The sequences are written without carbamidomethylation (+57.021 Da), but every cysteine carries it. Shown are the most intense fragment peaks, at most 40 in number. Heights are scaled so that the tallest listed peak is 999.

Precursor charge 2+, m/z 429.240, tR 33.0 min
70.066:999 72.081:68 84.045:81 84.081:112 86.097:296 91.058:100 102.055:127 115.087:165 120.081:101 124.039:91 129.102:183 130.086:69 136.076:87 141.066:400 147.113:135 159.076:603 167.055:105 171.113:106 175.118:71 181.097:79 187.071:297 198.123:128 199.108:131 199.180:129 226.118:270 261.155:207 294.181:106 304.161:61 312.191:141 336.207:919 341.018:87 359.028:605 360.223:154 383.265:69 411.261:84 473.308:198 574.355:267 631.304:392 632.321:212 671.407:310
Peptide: GEPTLVNK (confidence 0.99)
Modifications: none
Molecular formula: C37H64N10O13
Matched intensity: 65%
Cleavages seen: 6 of 7
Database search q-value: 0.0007
Protein's organism: Segatella baroniae
Precursor neutral mass: 856.465 Da
Residues whose order the peaks leave open: G1-E2
Marked peaks:
  147.113 y1
  261.155 y2
  360.223 y3
  473.308 y4
  574.355 y5
  671.407 y6
  336.207 y6 2+
  187.071 b2
  129.102 y1-H2O
  130.086 y1-NH3
  159.076 a2
  171.113 internal PT-CO
  181.097 internal PT-H2O
  199.108 internal PT
  294.181 internal PTL-H2O
  312.191 internal PTL
  411.261 internal PTLV
  70.066 immonium P
  72.081 immonium V
  84.045 immonium E-H2O
  84.081 immonium K-NH3
  86.097 immonium L/I
  102.055 immonium E

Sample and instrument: The sample analysed here came from Segatella baroniae B14. For digestion, trypsin was used. The instrument in this experiment was Q Exactive HF; ions were fragmented by HCD.